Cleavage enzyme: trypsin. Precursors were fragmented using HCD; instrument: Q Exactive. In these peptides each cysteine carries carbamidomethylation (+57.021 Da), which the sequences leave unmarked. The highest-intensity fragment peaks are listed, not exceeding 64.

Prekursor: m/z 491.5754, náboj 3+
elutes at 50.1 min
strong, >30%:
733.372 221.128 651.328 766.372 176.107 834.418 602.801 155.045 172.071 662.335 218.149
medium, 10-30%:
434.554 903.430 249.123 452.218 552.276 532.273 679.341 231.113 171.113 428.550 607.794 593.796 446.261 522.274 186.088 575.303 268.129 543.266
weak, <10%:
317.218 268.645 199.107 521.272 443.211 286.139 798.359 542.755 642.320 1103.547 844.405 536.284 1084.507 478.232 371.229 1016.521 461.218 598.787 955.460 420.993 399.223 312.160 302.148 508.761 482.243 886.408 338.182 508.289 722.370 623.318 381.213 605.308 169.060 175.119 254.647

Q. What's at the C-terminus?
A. Lysine, symbol K.

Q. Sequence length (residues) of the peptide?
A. Its length is 14 residues.

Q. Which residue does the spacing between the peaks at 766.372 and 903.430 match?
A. The observed gap, 137.058, agrees with the residue mass of histidine (H), 137.059.

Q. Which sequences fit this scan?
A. GNPTSLHSFGQEAK
Estimated confidence: 99%

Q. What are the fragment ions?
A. 155.045 (b2-NH3) | 172.071 (b2) | 218.149 (y2) | 268.129 (int(PTS-H2O)) | 286.139 (int(PTS)) | 338.182 (int(SLH)) | 399.223 (int(PTSL)) | 434.554 (y12+++) | 443.211 (y8-H2O++) | 452.218 (y8++) | 508.761 (y9++) | 532.273 (y5) | 536.284 (int(PTSLH)) | 543.266 (y10-H2O++) | 552.276 (y10++) | 593.796 (y11-H2O++) | 602.801 (y11++) | 623.318 (int(PTSLHS)) | 642.320 (y12-H2O++) | 651.328 (y12++) | 679.341 (y6) | 766.372 (y7) | 886.408 (y8-NH3) | 903.430 (y8) | 1016.521 (y9) | 1103.547 (y10)